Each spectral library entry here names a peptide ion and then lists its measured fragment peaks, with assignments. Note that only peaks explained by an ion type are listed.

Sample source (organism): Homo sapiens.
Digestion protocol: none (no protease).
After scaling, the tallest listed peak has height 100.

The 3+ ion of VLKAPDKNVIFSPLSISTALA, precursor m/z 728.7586
(155.082,18) [internal TA-H2O]
(171.077,58) [internal ST-H2O]
(173.093,29) [internal TA]
(173.129,39) [internal LS-CO]
(183.150,36) [internal PL-CO]
(185.129,24) [y2-H2O]
(185.165,65) [a2]
(189.087,15) [internal ST]
(201.124,30) [internal LS]
(203.139,75) [y2]
(211.145,33) [internal PL]
(213.160,41) [b2]
(280.166,100) [internal SPL-H2O]
(298.176,58) [internal SPL]
(341.256,19) [b3]
(412.294,52) [b4]
(647.879,17) [b12-H2O 2+]
(656.885,41) [b12 2+]
(667.382,15) [internal PDKNVI]
(705.418,16) [b13 2+]
(761.961,21) [b14 2+]
(796.470,41) [b15-H2O 2+]
(805.476,23) [b15 2+]
(866.515,16) [b8]
(1078.669,24) [b10]
(1225.739,27) [b11]
(1312.763,43) [b12]
Estimated probability: 99%

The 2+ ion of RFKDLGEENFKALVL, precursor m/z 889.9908
(157.133,22) [internal AL-CO]
(185.128,32) [internal AL]
(213.160,18) [y2-H2O]
(231.170,14) [y2]
(276.170,30) [internal FK]
(304.177,13) [b2]
(412.292,14) [internal KALV]
(432.271,16) [b3]
(488.250,12) [b8 2+]
(545.267,16) [b9 2+]
(547.299,66) [b4]
(610.294,12) [b10-NH3 2+]
(618.801,16) [b10 2+]
(674.343,15) [b11-NH3 2+]
(682.850,29) [b11 2+]
(709.364,94) [b12-H2O 2+]
(718.370,100) [b12 2+]
(774.911,42) [b13 2+]
(846.450,21) [b7]
(975.496,26) [b8]
(1072.505,12) [b9-NH3]
(1089.534,38) [b9]
(1208.604,48) [a10]
(1219.583,12) [b10-NH3]
(1236.597,50) [b10]
(1364.706,15) [b11]
(1365.706,17) [b11 M+1]
Estimated probability: 99%